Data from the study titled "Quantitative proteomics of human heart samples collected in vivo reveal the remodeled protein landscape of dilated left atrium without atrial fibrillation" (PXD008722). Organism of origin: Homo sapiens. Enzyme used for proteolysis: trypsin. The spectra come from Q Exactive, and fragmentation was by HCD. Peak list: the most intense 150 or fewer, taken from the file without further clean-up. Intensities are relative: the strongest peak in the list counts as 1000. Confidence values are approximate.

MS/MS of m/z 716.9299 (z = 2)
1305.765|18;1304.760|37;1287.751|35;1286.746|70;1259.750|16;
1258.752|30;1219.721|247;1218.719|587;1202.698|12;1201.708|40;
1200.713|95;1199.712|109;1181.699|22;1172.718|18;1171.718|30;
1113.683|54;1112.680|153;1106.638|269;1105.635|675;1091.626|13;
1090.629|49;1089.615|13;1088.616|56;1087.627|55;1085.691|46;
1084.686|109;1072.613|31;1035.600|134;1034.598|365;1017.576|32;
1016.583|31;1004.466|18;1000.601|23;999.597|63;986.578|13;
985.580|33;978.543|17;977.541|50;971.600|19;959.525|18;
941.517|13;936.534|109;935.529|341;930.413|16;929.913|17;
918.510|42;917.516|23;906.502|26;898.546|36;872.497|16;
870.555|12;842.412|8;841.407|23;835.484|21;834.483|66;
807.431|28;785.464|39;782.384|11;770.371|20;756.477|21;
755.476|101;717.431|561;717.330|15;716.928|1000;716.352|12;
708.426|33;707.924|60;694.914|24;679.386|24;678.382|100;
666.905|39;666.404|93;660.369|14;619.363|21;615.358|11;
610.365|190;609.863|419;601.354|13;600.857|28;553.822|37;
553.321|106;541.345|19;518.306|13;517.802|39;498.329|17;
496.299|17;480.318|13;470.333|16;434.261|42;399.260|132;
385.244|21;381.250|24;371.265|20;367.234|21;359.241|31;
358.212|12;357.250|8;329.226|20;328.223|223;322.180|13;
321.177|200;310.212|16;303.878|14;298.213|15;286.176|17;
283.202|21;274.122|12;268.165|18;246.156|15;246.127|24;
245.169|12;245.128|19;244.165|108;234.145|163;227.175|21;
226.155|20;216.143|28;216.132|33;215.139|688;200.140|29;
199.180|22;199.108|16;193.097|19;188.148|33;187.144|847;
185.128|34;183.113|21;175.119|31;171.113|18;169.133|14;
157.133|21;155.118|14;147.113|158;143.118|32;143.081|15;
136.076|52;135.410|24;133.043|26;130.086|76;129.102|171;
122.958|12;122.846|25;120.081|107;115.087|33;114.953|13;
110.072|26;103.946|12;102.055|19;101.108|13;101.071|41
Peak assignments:
147.11 → y1 +K
234.15 → y2 +S
321.18 → y3 +S
434.26 → y4 +I
678.38 → y6 +PF
834.48 → y7 +R
935.53 → y8 +T
1034.60 → y9 +V
517.80 → y9 2+
1105.64 → y10 +A
553.32 → y10 2+
1218.72 → y11 +L
609.86 → y11 2+
666.40 → y12 2+ +L
215.14 → b2 +TL
328.22 → b3 +L
399.26 → b4 +A
498.33 → b5 +V
755.48 → b7 +TR
999.60 → b9 +PF
1112.68 → b10 +I
1199.71 → b11 +S
1286.75 → b12 +S
129.10 → y1-H2O
130.09 → y1-NH3
216.13 → y2-H2O
660.37 → y6-H2O
917.52 → y8-H2O
918.51 → y8-NH3
1016.58 → y9-H2O
1017.58 → y9-NH3
1087.63 → y10-H2O
1088.62 → y10-NH3
600.86 → y11-H2O 2+
310.21 → b3-H2O
381.25 → b4-H2O
480.32 → b5-H2O
1181.70 → b11-H2O
187.14 → a2
371.27 → a4
470.33 → a5
971.60 → a9
1084.69 → a10
1171.72 → a11
1258.75 → a12
707.92 → precursor-H2O 2+
716.93 → precursor 2+
143.12 → internal AV-CO
157.13 → internal LA-CO
171.11 → internal AV
185.13 → internal LA
199.18 → internal LL-CO
227.18 → internal LL
245.13 → internal PF
298.21 → internal LLA
358.21 → internal PFI
385.24 → internal LAVT
101.11 → Imm-K
120.08 → Imm-F
188.15 → a2 iso1
216.14 → b2 iso1
322.18 → y3 iso1
329.23 → b3 iso1
518.31 → y9 2+ iso1
553.82 → y10 2+ iso1
601.35 → y11-H2O 2+ iso1
610.37 → y11 2+ iso1
666.91 → y12 2+ iso1
679.39 → y6 iso1
708.43 → precursor-H2O 2+ iso1
717.43 → precursor 2+ iso1
756.48 → b7 iso1
835.48 → y7 iso1
936.53 → y8 iso1
1000.60 → b9 iso1
1035.60 → y9 iso1
1085.69 → a10 iso1
1089.62 → y10-NH3 iso1
1106.64 → y10 iso1
1113.68 → b10 iso1
1172.72 → a11 iso1
1200.71 → b11 iso1
1201.71 → b11 iso2
1219.72 → y11 iso1
1259.75 → a12 iso1
1287.75 → b12 iso1
Proposed peptide: TLLAVTRPFISSK (50%); or TILAVTRPFISSK (50%)
I/L variants: identical fragment masses.